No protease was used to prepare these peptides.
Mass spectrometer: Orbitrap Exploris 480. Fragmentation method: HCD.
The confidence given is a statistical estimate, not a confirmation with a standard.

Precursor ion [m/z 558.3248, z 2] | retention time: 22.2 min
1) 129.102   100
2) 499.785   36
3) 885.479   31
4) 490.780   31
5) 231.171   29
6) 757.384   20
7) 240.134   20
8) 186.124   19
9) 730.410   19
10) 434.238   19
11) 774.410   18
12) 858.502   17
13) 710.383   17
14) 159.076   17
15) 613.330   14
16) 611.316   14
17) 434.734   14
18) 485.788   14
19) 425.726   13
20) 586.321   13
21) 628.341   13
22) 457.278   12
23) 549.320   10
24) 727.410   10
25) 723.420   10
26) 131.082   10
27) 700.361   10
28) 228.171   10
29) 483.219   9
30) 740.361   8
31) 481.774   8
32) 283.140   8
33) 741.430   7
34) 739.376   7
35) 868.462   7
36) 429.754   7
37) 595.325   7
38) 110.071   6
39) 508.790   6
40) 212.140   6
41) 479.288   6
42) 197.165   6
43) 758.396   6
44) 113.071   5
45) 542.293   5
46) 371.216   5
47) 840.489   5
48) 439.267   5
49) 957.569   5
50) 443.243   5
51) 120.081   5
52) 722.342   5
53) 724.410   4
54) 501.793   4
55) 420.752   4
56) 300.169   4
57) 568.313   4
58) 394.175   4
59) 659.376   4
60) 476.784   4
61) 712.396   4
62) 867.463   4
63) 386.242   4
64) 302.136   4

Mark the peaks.
y2 231.171
y6 659.376
y7 730.410
y8 858.502
y8++ 429.754
y9 957.569
y9++ 479.288
b2 159.076
b4 386.242
b5 457.278
b6 586.321
b7 700.361
b8 757.384
b9 885.479
b9++ 443.243
b10++ 499.785
y7-H2O 712.396
y8-H2O 840.489
y8-H2O++ 420.752
b3-H2O 240.134
b5-H2O 439.267
b6-H2O 568.313
b8-H2O 739.376
b8-NH3 740.361
b9-H2O 867.463
b9-NH3 868.462
b9-H2O++ 434.238
b9-NH3++ 434.734
b10-H2O++ 490.780
a2 131.082
precursor-H2O++ 549.320
int GK 186.124
int VK 228.171
int NGK 300.169

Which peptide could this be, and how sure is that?
GTVKAENGKLV
Match confidence: 99%